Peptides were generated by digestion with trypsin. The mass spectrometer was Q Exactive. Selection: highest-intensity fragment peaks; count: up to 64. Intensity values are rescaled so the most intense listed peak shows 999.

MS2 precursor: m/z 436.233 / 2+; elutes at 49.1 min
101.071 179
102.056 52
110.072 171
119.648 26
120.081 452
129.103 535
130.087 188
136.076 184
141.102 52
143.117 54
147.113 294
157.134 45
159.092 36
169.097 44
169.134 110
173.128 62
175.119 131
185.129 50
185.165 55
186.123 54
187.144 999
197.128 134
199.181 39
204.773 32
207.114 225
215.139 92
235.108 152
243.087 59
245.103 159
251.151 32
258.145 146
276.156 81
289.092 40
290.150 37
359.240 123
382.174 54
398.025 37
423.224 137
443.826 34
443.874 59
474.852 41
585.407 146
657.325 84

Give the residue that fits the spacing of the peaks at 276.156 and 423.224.
The interval measures 147.068 and matches phenylalanine (F), residue mass 147.068.

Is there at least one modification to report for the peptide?
Nope.

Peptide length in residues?
The peptide is 7 residues long.

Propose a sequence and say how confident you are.
TLSFFEK (95%)

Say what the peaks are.
187.144 = a2 | 129.103 = y1-H2O | 120.081 = immonium F | 147.113 = y1 | 207.114 = internal SF-CO | 130.087 = y1-NH3 | 235.108 = internal SF | 258.145 = y2-H2O | 423.224 = y3 | 197.128 = b2-H2O | 215.139 = b2 | 657.325 = y5 | 276.156 = y2 | 382.174 = internal SFF | 102.056 = immonium E

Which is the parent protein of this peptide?
UDP-N-acetylenolpyruvoylglucosamine reductase (murB, A0A0B7GRS9, Treponema phagedenis), residues 159 to 165.

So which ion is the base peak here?
m/z 187.144: a2, the first 2 residues (TL), charge 1+, minus CO.